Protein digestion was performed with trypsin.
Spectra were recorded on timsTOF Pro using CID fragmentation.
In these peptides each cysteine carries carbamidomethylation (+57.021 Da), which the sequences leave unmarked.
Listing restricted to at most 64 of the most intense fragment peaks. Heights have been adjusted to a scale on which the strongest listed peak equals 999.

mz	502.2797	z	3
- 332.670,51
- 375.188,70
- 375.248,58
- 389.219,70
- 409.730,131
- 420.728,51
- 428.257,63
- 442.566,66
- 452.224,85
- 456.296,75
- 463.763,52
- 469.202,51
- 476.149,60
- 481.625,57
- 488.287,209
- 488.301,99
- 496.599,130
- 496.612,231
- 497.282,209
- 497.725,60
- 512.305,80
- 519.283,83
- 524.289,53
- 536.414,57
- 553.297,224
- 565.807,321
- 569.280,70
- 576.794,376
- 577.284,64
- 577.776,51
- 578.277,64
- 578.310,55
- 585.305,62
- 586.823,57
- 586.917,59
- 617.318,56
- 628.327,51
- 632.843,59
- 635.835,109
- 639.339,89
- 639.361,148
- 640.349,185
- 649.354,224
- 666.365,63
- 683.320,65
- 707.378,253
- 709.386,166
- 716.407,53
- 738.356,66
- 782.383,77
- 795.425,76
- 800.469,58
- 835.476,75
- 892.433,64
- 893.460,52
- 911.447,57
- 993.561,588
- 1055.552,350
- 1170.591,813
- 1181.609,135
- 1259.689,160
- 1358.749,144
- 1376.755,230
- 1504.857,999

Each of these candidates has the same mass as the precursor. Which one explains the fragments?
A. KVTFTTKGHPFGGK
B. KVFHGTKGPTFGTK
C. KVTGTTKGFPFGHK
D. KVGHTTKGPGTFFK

Result: B, KVFHGTKGPTFGTK. Matches (b and y ions) = 2 for A, 7 for B, 3 for C and 2 for D.

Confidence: secure, 99%
Explained peaks: 375.248: b3 | 409.730: y8-17^2+ | 428.257: b8^2+ | 496.599: prec-17^3+ | 497.282: y10^2+ | 512.305: b4 | 553.297: y5 | 565.807: y11^2+ | 639.339: y12^2+ | 707.378: y7 | 835.476: y8 | 993.561: y10 | 1259.689: y12-18 | 1358.749: b13 | 1376.755: y13